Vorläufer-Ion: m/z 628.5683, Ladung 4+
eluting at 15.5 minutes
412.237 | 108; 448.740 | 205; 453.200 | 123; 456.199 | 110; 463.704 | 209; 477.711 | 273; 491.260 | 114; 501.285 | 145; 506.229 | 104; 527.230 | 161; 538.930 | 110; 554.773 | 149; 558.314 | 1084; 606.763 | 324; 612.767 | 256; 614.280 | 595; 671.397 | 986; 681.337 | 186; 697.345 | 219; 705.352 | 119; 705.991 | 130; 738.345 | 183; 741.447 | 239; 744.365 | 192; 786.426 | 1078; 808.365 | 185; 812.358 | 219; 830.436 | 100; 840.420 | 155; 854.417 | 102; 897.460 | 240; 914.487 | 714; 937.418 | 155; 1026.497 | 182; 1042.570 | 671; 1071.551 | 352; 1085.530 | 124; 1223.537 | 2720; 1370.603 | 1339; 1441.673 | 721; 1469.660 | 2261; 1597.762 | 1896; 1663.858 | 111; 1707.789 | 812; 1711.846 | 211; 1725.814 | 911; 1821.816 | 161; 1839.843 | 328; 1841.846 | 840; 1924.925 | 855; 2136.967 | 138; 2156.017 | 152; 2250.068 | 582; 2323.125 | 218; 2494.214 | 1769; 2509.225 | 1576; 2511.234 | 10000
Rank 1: (-17.03)-QGESRRQEPGDFVKQDIGGLSPK [almost certain, 99%]
Intensity explained: 73%
Bond coverage: 11 of 22
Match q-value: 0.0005
Source protein: Gamma-aminobutyric acid receptor subunit alpha-3 (Gabra3, P20236)
Taxon: Rattus norvegicus
Measured neutral mass: 2510.244 Da
Order not fixed by the main ion series: Q1-R6, Q7-E8, P9-G10, G19-K23
Ion assignments:
2511.234,p
1223.537,b11
1469.660,b13
1597.762,b14
1370.603,b12
558.314,y6
786.426,y8
671.397,y7
1725.814,b15
1707.789,b15-H2O
1441.673,a13
914.487,y9
1042.570,y10
614.280,b16^3+
2250.068,b21-H2O
477.711,b8^2+
897.460,y9-NH3
697.345,b6
448.740,y9-H2O^2+
808.365,b7-NH3
937.418,b8-NH3
554.773,b10^2+
501.285,y5
854.417,b15-H2O^2+

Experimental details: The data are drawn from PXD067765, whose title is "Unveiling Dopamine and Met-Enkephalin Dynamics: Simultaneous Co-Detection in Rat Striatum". Material from Rattus norvegicus was analysed. Released neuropeptides captured on C18 microbeads placed on striatal slices, eluted and analysed by nanoLC-nanoESI-TIMS-MS/MS on a Bruker timsTOF Pro 2. Sample details: material: striatal slice releasate; extract: C18 microbead capture. Protease treatment was omitted before the peptides were measured. Measured on timsTOF Pro 2.